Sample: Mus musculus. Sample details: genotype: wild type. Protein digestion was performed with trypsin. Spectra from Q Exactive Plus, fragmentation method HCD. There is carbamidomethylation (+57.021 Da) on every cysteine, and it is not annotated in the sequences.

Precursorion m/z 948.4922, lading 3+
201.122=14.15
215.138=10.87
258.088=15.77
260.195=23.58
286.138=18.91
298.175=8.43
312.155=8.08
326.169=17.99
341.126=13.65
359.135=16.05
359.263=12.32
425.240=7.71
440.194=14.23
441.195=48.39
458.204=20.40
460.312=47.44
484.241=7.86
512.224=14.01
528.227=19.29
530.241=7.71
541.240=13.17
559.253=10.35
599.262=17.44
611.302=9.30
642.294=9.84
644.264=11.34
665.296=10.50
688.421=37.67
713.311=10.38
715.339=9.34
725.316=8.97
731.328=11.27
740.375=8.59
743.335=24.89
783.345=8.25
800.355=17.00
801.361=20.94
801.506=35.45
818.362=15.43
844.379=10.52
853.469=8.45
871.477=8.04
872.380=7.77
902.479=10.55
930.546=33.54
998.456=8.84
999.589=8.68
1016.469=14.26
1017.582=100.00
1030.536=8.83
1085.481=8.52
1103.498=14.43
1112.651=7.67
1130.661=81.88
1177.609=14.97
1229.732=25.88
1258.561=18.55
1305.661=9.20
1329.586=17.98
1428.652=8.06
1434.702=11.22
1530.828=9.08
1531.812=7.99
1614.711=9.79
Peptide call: GEVPCTVTTASPLDDAVLSELK(+100.02)TVLK
Match confidence: very likely
Modified residues: succinylation on K22
Precursor mass error: +0.9 ppm
Share of listed intensity explained: 67%
Bonds covered: 17 of 25
Taxon: Mus musculus
Order taken from the database: G1-V3, P4-T6, T9-A10, P12-L13, D15-A16, L25-K26
Assignments:
201.122=14.15 (int TV)
215.138=10.87 (unknown)
258.088=15.77 (int PC)
260.195=23.58 (y2)
286.138=18.91 (b3)
298.175=8.43 (int SPL)
312.155=8.08 (unknown)
326.169=17.99 (int EVP)
341.126=13.65 (int PCT-H2O)
359.135=16.05 (int PCT)
359.263=12.32 (y3)
425.240=7.71 (unknown)
440.194=14.23 (unknown)
441.195=48.39 (int PLDD)
458.204=20.40 (int VPCT)
460.312=47.44 (y4)
484.241=7.86 (unknown)
512.224=14.01 (unknown)
528.227=19.29 (unknown)
530.241=7.71 (unknown)
541.240=13.17 (unknown)
559.253=10.35 (int PCTVT)
599.262=17.44 (unknown)
611.302=9.30 (int PLDDAV)
642.294=9.84 (unknown)
644.264=11.34 (b6)
665.296=10.50 (unknown)
688.421=37.67 (y5)
713.311=10.38 (unknown)
715.339=9.34 (a7)
725.316=8.97 (b7-H2O)
731.328=11.27 (unknown)
740.375=8.59 (unknown)
743.335=24.89 (b7)
783.345=8.25 (unknown)
800.355=17.00 (unknown)
801.361=20.94 (unknown)
801.506=35.45 (y6)
818.362=15.43 (unknown)
844.379=10.52 (b8)
853.469=8.45 (unknown)
871.477=8.04 (unknown)
872.380=7.77 (unknown)
902.479=10.55 (unknown)
930.546=33.54 (y7)
998.456=8.84 (b10-H2O)
999.589=8.68 (unknown)
1016.469=14.26 (b10)
1017.582=100.00 (y8)
1030.536=8.83 (unknown)
1085.481=8.52 (b11-H2O)
1103.498=14.43 (b11)
1112.651=7.67 (y9-H2O)
1130.661=81.88 (y9)
1177.609=14.97 (unknown)
1229.732=25.88 (y10)
1258.561=18.55 (unknown)
1305.661=9.20 (unknown)
1329.586=17.98 (unknown)
1428.652=8.06 (b14)
1434.702=11.22 (unknown)
1530.828=9.08 (y13)
1531.812=7.99 (unknown)
1614.711=9.79 (b16)